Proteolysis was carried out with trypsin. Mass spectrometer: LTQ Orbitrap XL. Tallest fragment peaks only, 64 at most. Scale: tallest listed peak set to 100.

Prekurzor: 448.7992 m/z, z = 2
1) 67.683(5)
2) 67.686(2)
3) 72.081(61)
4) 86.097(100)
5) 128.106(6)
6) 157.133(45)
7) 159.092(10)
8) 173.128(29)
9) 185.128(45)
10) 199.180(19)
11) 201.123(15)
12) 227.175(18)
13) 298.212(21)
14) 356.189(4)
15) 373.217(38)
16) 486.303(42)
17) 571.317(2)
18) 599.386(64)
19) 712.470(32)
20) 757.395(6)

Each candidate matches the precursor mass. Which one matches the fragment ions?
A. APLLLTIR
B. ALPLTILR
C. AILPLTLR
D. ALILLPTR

Best fit: D
The number of matched b and y ions is 0 for A, 2 for B, 4 for C and 6 for D.

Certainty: very strong, 99%
Matched peaks: 373.22 [y3+]; 486.30 [y4+]; 599.39 [y5+]; 712.47 [y6+]; 185.13 [b2+]; 298.21 [b3+]; 356.19 [y3-NH3+]; 157.13 [a2+]; 199.18 [internal LI-CO]; 227.18 [internal LI]; 86.10 [immonium L/I]